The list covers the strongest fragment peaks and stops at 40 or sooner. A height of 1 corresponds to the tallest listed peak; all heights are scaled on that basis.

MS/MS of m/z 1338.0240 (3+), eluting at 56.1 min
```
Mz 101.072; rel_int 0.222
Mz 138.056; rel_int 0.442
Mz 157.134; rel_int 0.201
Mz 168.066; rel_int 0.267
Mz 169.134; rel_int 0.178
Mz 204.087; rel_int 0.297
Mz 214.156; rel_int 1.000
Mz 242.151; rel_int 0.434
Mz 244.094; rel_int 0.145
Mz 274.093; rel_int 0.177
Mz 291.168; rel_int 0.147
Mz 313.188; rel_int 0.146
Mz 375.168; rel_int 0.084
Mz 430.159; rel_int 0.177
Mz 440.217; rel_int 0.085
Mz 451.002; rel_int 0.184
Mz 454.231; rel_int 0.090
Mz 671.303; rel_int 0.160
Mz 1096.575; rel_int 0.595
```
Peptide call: [Carbamidomethyl]-AIADNEADAVTLDAGLVFEAGLSPYNLKPVVAEFYGSK (prob. 40%) or other (prob. 60%)
Fragment ions:
  101.072 a1
  214.156 a2
  242.151 b2
  244.094 internal NE
  291.168 y3
  313.188 b3
  375.168 internal PYN
  430.159 internal ADNE
  454.231 y4
  671.303 b6
  1096.575 y10

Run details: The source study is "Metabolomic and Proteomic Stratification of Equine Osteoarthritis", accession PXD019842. Organism(s): Equus caballus. Sample details: material: synovial fluid; extract: native (no depletion). The peptides come from proteins digested with trypsin. The measurements were made on Q Exactive.